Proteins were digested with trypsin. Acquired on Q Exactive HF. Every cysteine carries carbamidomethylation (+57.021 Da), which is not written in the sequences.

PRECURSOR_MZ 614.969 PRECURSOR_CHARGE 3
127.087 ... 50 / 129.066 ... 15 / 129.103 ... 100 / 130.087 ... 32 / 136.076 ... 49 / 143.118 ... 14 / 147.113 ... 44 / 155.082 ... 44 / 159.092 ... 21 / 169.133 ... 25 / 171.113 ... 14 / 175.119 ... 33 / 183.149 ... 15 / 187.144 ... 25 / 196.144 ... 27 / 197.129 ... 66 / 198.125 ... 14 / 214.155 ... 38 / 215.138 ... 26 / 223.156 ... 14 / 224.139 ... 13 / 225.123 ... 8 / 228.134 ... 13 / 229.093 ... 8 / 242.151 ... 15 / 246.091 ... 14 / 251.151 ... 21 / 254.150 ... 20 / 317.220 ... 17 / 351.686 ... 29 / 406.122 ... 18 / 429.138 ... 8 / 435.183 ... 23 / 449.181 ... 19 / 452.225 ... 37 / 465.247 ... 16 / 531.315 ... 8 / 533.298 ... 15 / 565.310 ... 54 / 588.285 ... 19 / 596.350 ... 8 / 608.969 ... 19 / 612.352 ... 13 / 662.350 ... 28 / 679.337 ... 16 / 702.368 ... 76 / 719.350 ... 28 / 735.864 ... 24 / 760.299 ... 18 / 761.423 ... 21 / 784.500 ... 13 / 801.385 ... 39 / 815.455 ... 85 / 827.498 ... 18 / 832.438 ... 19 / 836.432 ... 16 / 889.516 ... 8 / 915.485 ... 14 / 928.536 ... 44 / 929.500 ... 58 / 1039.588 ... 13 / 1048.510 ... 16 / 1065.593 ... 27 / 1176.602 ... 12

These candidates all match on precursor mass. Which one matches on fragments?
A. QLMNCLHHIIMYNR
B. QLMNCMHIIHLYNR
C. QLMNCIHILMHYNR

QLMNCMHIIHLYNR, option B. How many b and y ions match? 5 for A, 12 for B and 5 for C.

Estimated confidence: high
Peak annotations: 175.12 (y1), 452.23 (y3), 565.31 (y4), 702.37 (y5), 351.69 (y5^2), 815.46 (y6), 928.54 (y7), 1065.59 (y8), 533.30 (y8^2), 735.86 (y11^2), 801.39 (y12^2), 242.15 (b2), 224.14 (b2-H2O), 225.12 (b2-NH3), 760.30 (b6-H2O), 449.18 (b7-H2O^2), 214.16 (a2), 608.97 (p-H2O^3), 406.12 (MNC internal), 429.14 (CMH internal), 136.08 (immonium Y)